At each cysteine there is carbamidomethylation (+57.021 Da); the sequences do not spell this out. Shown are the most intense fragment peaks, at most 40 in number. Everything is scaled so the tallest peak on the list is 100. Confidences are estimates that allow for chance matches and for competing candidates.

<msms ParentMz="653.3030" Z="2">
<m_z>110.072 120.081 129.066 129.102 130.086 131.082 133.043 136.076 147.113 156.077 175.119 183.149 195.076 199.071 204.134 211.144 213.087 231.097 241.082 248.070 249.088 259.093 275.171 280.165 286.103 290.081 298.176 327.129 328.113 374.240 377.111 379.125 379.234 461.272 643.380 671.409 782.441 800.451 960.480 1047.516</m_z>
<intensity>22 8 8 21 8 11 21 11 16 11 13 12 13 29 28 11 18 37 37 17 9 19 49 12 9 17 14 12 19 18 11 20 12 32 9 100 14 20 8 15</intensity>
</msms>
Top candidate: EESCEPLSVAGK - 0.99
Explained intensity: 73% | Bond coverage: 9 of 11 | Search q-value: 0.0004
Labelled peaks: y1 (147.113), y2 (204.134), y3 (275.171), y4 (374.240), y5 (461.272), y7 (671.409), y8 (800.451), y9 (960.480), y10 (1047.516), b2 (259.093), y1-H2O (129.102), y1-NH3 (130.086), y8-H2O (782.441), b2-H2O (241.082), b3-H2O (328.113), a2 (231.097), int. AG (129.066), int. PL-CO (183.149), int. PL (211.144), int. SC (248.070), int. PLS-H2O (280.165), int. CE (290.081), int. PLS (298.176), int. ESC (377.111), immonium C(cam) (133.043)

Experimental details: Organisms in this study: Spodoptera frugiperda and Trichoplusia ni. Sample conditions: strain: Sf21; material: cells; extract: tryptic peptides, high pH reversed-phase prefractionated; method: MaxQuant Andromeda peak list, HCD FTMS. Proteins were subjected to digestion with trypsin. The peak lists were processed by MaxQuant, which moves fragments of known charge to their 1+ m/z.